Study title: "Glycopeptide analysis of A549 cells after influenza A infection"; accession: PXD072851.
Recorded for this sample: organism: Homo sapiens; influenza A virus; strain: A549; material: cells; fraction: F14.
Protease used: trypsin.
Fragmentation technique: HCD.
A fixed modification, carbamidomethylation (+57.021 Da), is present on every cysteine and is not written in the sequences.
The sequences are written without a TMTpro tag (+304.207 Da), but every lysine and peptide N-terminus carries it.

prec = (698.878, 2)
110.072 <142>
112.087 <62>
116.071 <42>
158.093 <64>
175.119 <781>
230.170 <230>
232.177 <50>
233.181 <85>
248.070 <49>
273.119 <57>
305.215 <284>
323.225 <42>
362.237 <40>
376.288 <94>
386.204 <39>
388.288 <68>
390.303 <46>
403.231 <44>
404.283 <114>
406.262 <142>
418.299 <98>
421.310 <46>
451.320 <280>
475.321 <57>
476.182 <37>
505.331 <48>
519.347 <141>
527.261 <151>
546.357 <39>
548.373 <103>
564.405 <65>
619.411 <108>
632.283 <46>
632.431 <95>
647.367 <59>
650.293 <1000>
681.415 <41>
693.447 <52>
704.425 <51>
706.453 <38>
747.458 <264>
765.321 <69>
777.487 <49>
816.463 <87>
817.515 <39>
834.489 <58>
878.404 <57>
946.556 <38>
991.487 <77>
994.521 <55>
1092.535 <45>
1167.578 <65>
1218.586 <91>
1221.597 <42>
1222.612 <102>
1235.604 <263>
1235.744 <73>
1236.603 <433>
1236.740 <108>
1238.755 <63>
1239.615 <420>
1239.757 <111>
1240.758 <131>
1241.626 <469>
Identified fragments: 175.119 -> y1, 403.231 -> y3, 650.293 -> y5, 765.321 -> y6, 878.404 -> y7, 991.487 -> y8, 406.262 -> b1, 519.347 -> b2, 632.431 -> b3, 747.458 -> b4, 834.489 -> b5, 994.521 -> b6, 158.093 -> y1-NH3, 273.119 -> y2-NH3, 386.204 -> y3-NH3, 632.283 -> y5-H2O, 476.182 -> internal-LDSC, 112.087 -> imm(R-NH3), 305.215 -> cleaved tag
Candidate: TLLDSCLDR [0.99]
Modifications: only the fixed ones
Elemental formula: C52[13C]7H102N14[15N]2O20S
Explained intensity: 41%
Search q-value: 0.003
From protein: Cullin-associated NEDD8-dissociated protein 1 (CAND1, Q86VP6)
Position in protein: 1091-1099
Protein's organism: Homo sapiens
Termini: one end was not made by the enzyme
Stretches of unproven order: L7-D8